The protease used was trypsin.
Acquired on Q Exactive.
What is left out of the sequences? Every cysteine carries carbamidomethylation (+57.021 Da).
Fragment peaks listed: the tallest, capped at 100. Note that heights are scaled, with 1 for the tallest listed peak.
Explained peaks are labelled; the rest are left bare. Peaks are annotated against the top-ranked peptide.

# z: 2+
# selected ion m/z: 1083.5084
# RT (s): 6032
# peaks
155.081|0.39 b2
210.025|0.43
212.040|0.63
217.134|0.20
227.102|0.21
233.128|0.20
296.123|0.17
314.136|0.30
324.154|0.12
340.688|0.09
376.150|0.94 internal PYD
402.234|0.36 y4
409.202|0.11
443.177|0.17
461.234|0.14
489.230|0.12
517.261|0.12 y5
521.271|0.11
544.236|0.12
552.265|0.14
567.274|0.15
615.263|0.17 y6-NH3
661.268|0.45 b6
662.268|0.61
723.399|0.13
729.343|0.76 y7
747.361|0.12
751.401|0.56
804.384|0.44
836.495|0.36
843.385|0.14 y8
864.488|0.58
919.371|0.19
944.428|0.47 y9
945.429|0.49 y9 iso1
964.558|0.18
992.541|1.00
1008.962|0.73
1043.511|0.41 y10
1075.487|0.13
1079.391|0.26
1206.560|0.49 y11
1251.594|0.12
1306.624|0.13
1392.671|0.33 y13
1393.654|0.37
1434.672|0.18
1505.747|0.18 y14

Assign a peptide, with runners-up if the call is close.
PGMPYDISVYVTNPDDSPAK
Confidence in the match: firm

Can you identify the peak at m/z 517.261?
The ion y5 gives the peak at m/z 517.261; it corresponds to the last 5 residues (DSPAK), charge 1+.